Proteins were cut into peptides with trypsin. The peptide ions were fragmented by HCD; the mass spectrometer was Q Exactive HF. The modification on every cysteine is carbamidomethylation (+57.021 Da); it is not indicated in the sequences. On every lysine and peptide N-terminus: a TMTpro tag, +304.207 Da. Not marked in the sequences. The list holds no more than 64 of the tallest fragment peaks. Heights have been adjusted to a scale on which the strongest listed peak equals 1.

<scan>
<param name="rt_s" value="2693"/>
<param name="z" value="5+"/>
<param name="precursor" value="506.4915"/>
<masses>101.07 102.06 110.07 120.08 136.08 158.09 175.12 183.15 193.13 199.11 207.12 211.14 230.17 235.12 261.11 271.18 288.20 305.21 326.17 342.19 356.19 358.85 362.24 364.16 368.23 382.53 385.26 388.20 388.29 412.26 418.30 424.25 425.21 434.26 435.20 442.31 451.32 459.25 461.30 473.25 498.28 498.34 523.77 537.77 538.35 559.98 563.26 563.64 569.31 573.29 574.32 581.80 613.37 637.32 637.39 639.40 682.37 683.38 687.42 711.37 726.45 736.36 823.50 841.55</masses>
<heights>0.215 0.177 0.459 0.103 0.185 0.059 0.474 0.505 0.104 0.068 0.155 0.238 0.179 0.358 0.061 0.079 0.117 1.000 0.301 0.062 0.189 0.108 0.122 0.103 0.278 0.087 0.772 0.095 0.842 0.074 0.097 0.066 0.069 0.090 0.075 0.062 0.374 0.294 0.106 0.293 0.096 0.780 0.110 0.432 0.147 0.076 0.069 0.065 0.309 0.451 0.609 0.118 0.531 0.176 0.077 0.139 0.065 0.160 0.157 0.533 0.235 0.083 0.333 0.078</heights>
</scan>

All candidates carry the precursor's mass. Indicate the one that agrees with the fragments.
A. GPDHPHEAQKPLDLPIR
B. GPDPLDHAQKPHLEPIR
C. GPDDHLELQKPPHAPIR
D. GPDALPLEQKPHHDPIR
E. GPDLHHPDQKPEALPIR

Best fit: A

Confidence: 0.99
Peak annotations: 101.07 = Imm-Q; 102.06 = Imm-E; 110.07 = Imm-H; 158.09 = y1-17; 175.12 = y1; 183.15 = internal-PL-28; 193.13 = y3(2+); 207.12 = internal-HP-28; 211.14 = internal-PL; 235.12 = internal-HP; 271.18 = y2-17; 288.20 = y2; 305.21 = tag ion; 326.17 = internal-PLD; 356.19 = b4(2+); 358.85 = b7(3+); 362.24 = b1; 364.16 = internal-PHE; 368.23 = y3-17; 382.53 = b8(3+); 385.26 = y3; 412.26 = y7(2+); 425.21 = b9(3+); 435.20 = internal-PHEA; 473.25 = b6(2+); 498.34 = y4; 537.77 = b7(2+); 563.26 = internal-PHEAQ; 569.31 = b10(3+); 573.29 = b8(2+); 574.32 = b3; 613.37 = y5; 637.32 = b9(2+); 683.38 = a4; 711.37 = b4; 726.45 = y6; 823.50 = y7